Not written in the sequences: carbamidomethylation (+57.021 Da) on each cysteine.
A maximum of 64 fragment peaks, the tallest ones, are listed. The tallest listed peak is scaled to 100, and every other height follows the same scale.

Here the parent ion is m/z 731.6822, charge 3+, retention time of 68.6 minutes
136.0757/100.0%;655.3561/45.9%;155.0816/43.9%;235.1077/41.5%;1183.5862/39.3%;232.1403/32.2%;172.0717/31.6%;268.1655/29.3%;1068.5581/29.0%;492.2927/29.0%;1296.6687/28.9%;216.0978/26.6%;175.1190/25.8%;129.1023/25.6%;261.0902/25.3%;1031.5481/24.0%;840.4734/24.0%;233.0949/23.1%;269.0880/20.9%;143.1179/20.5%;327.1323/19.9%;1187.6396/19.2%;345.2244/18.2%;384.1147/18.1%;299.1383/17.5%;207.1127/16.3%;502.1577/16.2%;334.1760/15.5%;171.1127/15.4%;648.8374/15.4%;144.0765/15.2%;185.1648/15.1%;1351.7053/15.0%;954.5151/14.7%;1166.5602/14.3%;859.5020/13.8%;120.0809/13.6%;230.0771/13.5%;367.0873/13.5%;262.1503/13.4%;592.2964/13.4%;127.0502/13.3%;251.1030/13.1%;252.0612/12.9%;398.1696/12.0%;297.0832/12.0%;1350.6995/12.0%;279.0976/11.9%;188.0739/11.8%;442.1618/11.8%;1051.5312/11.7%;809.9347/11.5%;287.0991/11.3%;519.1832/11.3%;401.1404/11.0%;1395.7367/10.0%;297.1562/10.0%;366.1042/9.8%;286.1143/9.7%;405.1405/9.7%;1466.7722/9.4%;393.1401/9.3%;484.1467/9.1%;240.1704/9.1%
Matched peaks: 175.1190 [y(1)] | 232.1403 [y(2)] | 345.2244 [y(3)] | 492.2927 [y(4)] | 655.3561 [y(5)] | 840.4734 [y(7)] | 954.5151 [y(8)] | 1068.5581 [y(9)] | 1183.5862 [y(10)] | 592.2964 [y(10)++] | 1296.6687 [y(11)] | 648.8374 [y(11)++] | 1395.7367 [y(12)] | 1466.7722 [y(13)] | 172.0717 [b(2)] | 286.1143 [b(3)] | 401.1404 [b(4)] | 1051.5312 [y(9)-NH3] | 1166.5602 [y(10)-NH3] | 269.0880 [b(3)-NH3] | 384.1147 [b(4)-NH3] | 144.0765 [a(2)] | 143.1179 [AV-CO internal] | 171.1127 [AV internal] | 207.1127 [YA-CO internal] | 230.0771 [ND internal] | 235.1077 [YA internal] | 251.1030 [DY-CO internal] | 279.0976 [DY internal] | 287.0991 [GND internal] | 299.1383 [YY-CO internal] | 327.1323 [YY internal] | 334.1760 [YAV internal] | 393.1401 [NDY internal] | 398.1696 [YYA internal] | 442.1618 [DYY internal] | 120.0809 [imm. F] | 136.0757 [imm. Y]
Proposed peptide: NGNDYYAVIDNNGKYFIGR, firm
PTMs: none
Formula: C98H141N27O31
Calculated monoisotopic mass: 2192.0287 Da
Mass error: -1.8 ppm
Explained intensity: 65%
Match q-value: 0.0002
Order not fixed by the main ion series: N1-G2, G13-K14

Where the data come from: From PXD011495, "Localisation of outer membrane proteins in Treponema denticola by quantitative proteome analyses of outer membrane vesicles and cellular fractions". Organism(s): Treponema denticola ATCC 35405. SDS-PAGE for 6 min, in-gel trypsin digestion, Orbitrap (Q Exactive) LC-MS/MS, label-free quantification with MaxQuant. Experimental condition: strain: ATCC 35405. The proteins underwent trypsin digestion. Acquired on Q Exactive.